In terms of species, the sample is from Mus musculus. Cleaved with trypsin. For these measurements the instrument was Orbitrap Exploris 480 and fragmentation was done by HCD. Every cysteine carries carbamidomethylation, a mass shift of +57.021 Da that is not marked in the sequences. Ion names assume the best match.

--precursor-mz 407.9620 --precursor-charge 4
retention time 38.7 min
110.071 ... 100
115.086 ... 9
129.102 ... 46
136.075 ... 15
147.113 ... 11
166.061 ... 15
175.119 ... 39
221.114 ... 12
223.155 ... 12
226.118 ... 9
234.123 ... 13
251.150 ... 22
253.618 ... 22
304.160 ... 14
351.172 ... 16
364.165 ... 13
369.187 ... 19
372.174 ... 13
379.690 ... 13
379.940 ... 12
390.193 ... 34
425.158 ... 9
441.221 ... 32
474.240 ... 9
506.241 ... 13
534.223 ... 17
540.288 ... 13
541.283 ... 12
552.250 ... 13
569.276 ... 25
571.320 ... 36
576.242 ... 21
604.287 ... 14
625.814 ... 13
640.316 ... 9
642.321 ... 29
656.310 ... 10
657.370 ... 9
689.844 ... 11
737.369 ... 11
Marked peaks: 175.12 y1 +R; 304.16 y2 +E; 441.22 y3 +H; 221.11 y3(2+); 569.28 y4 +Q; 640.32 y5 +A; 737.37 y6 +P; 369.19 y6(2+); 625.81 y10(2+); 689.84 y12(2+) +GA; 379.69 y13(4+) +H; 251.15 b2 +LH; 552.25 y4-NH3; 223.16 a2; 110.07 imm H; 379.94 y13(4+) isotope
Proposed sequence: LHGAIERDPAQHER
Match probability: 0.99
Modified residues: none
Chemical formula: C68H109N25O22
Matched intensity: 47%
Bonds covered: 9 of 13
Source protein: SWI/SNF-related matrix-associated actin-dependent regulator of chromatin subfamily E member 1-related (Hmg20b, Q9Z104)
Location: 287-300
Organism: Mus musculus